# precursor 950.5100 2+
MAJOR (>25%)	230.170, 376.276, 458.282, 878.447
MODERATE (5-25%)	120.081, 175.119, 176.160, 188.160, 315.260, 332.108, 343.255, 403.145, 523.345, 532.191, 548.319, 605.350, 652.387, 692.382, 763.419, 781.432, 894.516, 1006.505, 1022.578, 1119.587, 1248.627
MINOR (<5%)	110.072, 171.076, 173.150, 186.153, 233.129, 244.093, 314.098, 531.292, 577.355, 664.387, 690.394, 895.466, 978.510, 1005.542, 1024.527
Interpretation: [TMT6plex]-IDFSADQIEEFK[TMT6plex]
Confidence: confident
Close rivals: none in contention
Calculated mass: 1899.0031 Da
Error: +1.2 ppm
Bond coverage: 11 of 11
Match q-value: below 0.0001
Protein: Myosin light chain 4 (Myl4, P09541)
Protein's organism: Mus musculus
Neutral mass: 1899.005 Da
Explained peaks: cleaved tag (230.170) | b2 (458.282) | b6 (878.447) | y1 (376.276) | y2 (523.345) | a1 (315.260) | b1 (343.255) | b7 (1006.505) | b4 (692.382) | y3 (652.387) | b3 (605.350) | y4 (781.432) | immonium F (120.081) | b5 (763.419) | b8 (1119.587) | y5 (894.516) | b9 (1248.627) | y6 (1022.578) | a4 (664.387) | a3 (577.355) | int(DQ) (244.093) | a7 (978.510) | y6-NH3 (1005.542)

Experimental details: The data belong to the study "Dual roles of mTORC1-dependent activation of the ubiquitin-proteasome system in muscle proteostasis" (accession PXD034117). The sample comes from Mus musculus. Experimental condition: material: skeletal muscle. The proteins underwent trypsin digestion. Analysis was carried out on Q Exactive HF.